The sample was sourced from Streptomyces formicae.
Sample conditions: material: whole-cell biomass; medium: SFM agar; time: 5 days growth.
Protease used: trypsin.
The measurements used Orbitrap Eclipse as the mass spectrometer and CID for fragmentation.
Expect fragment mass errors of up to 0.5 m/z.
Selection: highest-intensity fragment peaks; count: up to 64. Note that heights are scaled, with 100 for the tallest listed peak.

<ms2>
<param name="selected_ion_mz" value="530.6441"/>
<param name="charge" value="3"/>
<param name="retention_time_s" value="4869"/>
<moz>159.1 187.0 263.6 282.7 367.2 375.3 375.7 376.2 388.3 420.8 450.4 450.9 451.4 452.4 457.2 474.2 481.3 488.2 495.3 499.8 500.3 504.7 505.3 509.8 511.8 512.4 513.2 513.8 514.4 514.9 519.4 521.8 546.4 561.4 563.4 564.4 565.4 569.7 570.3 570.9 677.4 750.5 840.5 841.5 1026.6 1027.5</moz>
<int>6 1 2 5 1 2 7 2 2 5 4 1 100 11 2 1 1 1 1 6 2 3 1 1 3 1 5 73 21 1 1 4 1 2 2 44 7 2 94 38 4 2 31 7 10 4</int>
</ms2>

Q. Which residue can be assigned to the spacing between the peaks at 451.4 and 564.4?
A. The gap is 113.0, which matches leucine or isoleucine (L/I), residue mass 113.1.

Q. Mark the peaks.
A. 159.1 [Imm-W], 282.7 [y2(2+)], 375.7 [y3(2+)], 420.8 [b5(2+)], 451.4 [y1], 452.4 [y1 13C], 457.2 [y4(2+)], 504.7 [b6-18(2+)], 513.8 [b6(2+)], 561.4 [b7-18(2+)], 564.4 [y2], 565.4 [y2 13C], 570.3 [b7(2+)], 677.4 [b4], 750.5 [y3], 840.5 [b5], 841.5 [b5 13C], 1026.6 [b6], 1027.5 [b6 13C]

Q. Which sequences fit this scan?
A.
  [TMTpro]-TGVDYWLK[TMTpro] - 99%

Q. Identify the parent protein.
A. PNPLA domain-containing protein (KY5_6746c, A0A291QJW7), residues 62 to 69.